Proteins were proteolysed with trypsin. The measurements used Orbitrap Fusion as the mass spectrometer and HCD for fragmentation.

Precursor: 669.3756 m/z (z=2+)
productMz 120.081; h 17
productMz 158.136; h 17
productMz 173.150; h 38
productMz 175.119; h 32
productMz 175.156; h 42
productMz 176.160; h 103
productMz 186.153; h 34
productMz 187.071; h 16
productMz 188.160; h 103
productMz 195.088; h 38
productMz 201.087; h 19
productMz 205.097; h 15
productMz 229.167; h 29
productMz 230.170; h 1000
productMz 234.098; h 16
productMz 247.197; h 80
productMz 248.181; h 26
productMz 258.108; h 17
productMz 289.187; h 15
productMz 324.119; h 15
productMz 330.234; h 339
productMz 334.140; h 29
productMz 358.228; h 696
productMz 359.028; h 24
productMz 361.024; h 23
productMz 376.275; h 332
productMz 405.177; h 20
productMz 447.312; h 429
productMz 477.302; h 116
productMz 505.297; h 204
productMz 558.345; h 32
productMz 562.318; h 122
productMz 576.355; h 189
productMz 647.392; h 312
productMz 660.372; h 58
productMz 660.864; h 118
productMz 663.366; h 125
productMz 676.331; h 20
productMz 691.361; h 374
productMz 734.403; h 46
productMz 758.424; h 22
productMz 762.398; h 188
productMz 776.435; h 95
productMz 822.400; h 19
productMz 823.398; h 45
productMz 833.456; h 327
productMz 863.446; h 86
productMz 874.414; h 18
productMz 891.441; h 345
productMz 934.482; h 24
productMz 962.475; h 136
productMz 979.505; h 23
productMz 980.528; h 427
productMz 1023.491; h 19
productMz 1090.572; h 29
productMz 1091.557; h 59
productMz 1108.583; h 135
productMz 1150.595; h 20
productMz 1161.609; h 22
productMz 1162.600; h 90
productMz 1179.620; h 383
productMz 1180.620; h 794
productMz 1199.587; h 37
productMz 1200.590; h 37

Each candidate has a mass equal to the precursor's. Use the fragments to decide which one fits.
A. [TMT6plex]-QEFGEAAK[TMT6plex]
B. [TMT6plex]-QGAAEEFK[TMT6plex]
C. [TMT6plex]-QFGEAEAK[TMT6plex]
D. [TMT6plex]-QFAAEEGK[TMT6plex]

Choose C, [TMT6plex]-QFGEAEAK[TMT6plex].

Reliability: 99%
Ion assignments: 120.081 immonium F, 187.071 GE internal, 201.087 EA internal, 205.097 FG internal, 230.170 whole tag, 258.108 GEA internal, 330.234 a1, 334.140 FGE internal, 358.228 b1, 376.275 y1, 405.177 FGEA internal, 447.312 y2, 477.302 a2, 505.297 b2, 558.345 y3-H2O, 562.318 b3, 576.355 y3, 647.392 y4, 660.372 precursor-H2O²⁺, 660.864 precursor-NH3²⁺, 663.366 a4, 691.361 b4, 734.403 a5, 758.424 y5-H2O, 762.398 b5, 776.435 y5, 833.456 y6, 863.446 a6, 874.414 b6-NH3, 891.441 b6, 934.482 a7, 962.475 b7, 980.528 y7